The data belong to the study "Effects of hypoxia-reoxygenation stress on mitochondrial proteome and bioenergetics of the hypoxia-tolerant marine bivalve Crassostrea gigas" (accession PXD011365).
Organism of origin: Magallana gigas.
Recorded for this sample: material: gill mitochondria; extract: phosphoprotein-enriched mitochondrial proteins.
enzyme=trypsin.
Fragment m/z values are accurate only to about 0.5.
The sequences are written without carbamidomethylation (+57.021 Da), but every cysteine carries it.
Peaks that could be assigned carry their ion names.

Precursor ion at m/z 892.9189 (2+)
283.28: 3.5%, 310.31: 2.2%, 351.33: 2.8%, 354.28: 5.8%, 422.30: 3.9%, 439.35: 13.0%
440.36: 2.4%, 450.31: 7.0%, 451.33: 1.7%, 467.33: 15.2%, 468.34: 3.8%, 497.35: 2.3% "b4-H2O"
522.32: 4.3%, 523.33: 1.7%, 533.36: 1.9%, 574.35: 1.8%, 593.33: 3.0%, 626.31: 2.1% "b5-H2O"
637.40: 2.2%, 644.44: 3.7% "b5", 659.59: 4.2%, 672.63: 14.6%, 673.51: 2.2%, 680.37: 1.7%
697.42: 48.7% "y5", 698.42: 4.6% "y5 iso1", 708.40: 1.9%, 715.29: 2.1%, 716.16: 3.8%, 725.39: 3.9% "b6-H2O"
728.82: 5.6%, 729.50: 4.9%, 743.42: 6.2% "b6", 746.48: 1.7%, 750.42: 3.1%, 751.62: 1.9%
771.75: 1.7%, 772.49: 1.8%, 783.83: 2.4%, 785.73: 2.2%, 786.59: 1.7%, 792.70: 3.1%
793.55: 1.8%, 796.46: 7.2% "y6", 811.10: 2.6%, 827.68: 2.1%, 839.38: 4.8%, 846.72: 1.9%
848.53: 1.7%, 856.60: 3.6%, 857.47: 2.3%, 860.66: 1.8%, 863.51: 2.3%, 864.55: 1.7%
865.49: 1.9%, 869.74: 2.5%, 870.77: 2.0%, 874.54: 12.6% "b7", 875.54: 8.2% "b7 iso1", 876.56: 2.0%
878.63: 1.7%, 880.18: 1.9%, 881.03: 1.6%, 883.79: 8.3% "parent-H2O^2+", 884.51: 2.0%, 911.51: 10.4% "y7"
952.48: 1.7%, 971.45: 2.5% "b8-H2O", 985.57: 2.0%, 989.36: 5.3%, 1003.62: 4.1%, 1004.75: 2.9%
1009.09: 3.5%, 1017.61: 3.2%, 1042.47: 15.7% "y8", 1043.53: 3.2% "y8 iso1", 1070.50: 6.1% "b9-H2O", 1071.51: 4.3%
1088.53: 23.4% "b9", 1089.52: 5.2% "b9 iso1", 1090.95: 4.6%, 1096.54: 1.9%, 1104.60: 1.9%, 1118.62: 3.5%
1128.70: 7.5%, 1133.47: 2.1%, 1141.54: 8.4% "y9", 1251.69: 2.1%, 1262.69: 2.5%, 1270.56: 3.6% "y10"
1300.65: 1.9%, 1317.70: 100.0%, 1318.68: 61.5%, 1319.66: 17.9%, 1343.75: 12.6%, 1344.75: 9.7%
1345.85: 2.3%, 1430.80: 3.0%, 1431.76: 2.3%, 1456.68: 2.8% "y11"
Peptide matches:
1) SLQWEVMDVPFYDR (confidence 99%)
Modified residues: none
Elemental formula: C82H117N19O24S
Calculated mass: 1783.8240 Da
Cleavages seen: 7 of 13
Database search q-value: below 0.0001
Protein: Uncharacterized protein (A0A8W8KZN2)
Order taken from the database: S1-Q3, P10-R14